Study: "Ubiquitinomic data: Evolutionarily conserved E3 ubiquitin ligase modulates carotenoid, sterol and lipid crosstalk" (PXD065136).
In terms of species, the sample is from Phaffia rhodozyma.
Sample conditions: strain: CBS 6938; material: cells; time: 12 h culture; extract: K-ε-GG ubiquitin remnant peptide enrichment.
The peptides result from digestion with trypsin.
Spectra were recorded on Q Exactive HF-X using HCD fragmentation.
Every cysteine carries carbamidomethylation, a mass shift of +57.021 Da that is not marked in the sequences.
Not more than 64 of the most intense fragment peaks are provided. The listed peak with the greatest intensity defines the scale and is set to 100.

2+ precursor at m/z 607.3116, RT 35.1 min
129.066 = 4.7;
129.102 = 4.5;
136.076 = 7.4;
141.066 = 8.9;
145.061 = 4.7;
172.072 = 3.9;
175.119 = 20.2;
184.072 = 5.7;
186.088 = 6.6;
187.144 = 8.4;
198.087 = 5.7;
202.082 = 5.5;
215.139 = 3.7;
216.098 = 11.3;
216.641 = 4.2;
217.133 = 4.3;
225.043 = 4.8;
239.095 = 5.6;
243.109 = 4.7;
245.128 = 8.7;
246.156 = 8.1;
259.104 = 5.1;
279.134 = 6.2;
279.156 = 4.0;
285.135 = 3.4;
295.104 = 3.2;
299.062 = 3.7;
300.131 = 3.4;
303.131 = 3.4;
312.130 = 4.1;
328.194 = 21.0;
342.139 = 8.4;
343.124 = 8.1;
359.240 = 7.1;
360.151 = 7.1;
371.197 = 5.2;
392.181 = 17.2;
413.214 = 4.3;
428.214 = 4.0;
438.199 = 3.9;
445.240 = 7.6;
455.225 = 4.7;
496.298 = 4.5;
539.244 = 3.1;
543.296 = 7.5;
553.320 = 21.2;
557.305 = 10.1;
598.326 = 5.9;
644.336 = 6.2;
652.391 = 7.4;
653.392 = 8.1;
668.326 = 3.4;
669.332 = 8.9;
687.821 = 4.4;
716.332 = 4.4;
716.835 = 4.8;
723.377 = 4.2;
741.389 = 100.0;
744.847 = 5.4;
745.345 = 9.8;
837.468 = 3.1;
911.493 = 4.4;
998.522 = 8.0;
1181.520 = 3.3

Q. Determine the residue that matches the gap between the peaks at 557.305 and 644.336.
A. Subtraction gives 87.031, which matches the residue mass of serine (S) (87.032).

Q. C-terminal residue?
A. Arginine, i.e. R.

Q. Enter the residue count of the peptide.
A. Residue count: 12.

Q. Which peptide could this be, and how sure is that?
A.
1. TNSGLPSPPSTR - 99%

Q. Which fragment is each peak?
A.
- y1, 175.119
- y5, 557.305
- y6, 644.336
- y7, 741.389
- y7(2+), 371.197
- y9, 911.493
- y10, 998.522
- b2, 216.098
- b3, 303.131
- b4, 360.151
- y7-H2O, 723.377
- b2-H2O, 198.087
- b4-H2O, 342.139
- b4-NH3, 343.124
- b5-H2O, 455.225
- SG internal, 145.061
- NS-H2O internal, 184.072
- NS internal, 202.082
- NSG internal, 259.104

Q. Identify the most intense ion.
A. The peak at m/z 741.389 is y7: the last 7 residues (PSPPSTR), charge 1+.

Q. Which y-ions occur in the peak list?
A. y1, y5, y6, y7, y9 and y10.

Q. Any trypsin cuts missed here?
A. None present.